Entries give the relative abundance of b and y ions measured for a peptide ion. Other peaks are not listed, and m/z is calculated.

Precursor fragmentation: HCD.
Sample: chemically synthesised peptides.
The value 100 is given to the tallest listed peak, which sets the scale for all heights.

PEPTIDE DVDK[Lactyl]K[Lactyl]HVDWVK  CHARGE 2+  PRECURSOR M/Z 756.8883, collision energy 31
147.11 [100] y1 | 215.10 [38] b2 | 246.18 [38] y2 | 330.13 [9] b3 | 432.26 [30] y3
483.75 [4] b7++ | 492.27 [2] y7++ | 530.25 [19] b4 | 547.29 [34] y4 | 592.33 [24] y8++
634.30 [3] b9++ | 646.36 [9] y5 | 649.84 [32] y9++ | 730.36 [11] b5 | 783.41 [67] y6
867.42 [32] b6 | 966.49 [22] b7 | 983.53 [44] y7 | 1081.52 [50] b8 | 1183.65 [8] y8
1267.60 [18] b9 | 1298.67 [7] y9 | 1366.66 [15] b10

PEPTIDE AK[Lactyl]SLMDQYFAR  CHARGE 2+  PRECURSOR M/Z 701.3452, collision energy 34
175.12 [97] y1 | 246.16 [6] y2 | 272.16 [35] b2 | 359.19 [18] b3 | 393.22 [7] y3
556.29 [5] y4 | 684.35 [40] y5 | 718.34 [7] b6 | 799.37 [25] y6 | 930.41 [38] y7
1043.50 [26] y8 | 1130.53 [100] y9

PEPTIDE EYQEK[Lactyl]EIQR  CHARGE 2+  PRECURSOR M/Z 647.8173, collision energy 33
175.12 [100] y1 | 293.11 [3] b2 | 303.18 [7] y2 | 416.26 [8] y3 | 545.30 [11] y4
745.42 [8] y5 | 874.46 [14] y6 | 1002.52 [6] y7

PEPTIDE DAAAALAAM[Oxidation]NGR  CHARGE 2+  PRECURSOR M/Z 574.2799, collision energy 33
175.12 [91] y1 | 187.07 [61] b2 | 232.14 [6] y2 | 258.11 [100] b3 | 329.15 [54] b4
400.18 [41] b5 | 493.22 [15] y4 | 513.27 [10] b6 | 564.26 [43] y5 | 635.29 [70] y6
748.38 [45] y7 | 819.41 [40] y8 | 890.45 [24] y9

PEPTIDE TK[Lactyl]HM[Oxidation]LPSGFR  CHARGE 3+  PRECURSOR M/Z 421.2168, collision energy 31
175.12 [100] y1 | 220.12 [2] b3++ | 282.15 [23] y5++ | 293.64 [14] b4++ | 302.17 [8] b2
322.19 [1] y2 | 350.18 [2] b5++ | 379.21 [12] y3 | 412.21 [4] y7++ | 439.23 [15] b3
442.22 [1] b7++ | 466.24 [20] y4 | 480.74 [6] y8++ | 544.27 [1] b9++ | 563.29 [60] y5
586.27 [12] b4 | 699.35 [6] b5 | 823.41 [6] y7

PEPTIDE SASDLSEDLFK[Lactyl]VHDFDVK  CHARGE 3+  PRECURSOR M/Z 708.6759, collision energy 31
147.11 [53] y1 | 159.08 [100] b2 | 246.11 [19] b3 | 246.18 [78] y2 | 312.16 [12] y5++
361.14 [22] b4 | 361.21 [13] y3 | 474.22 [10] b5 | 508.28 [19] y4 | 530.28 [8] y8++
603.81 [9] y9++ | 623.30 [22] y5 | 633.30 [2] b11++ | 660.35 [26] y10++ | 682.83 [12] b12++
717.87 [8] y11++ | 751.36 [5] b13++ | 760.36 [56] y6 | 782.39 [10] y12++ | 825.90 [41] y13++
859.43 [50] y7 | 882.41 [5] b15++ | 918.41 [4] b9 | 939.96 [6] y15++ | 1059.55 [26] y8
1206.62 [27] y9 | 1434.73 [5] y11 | 1563.77 [1] y12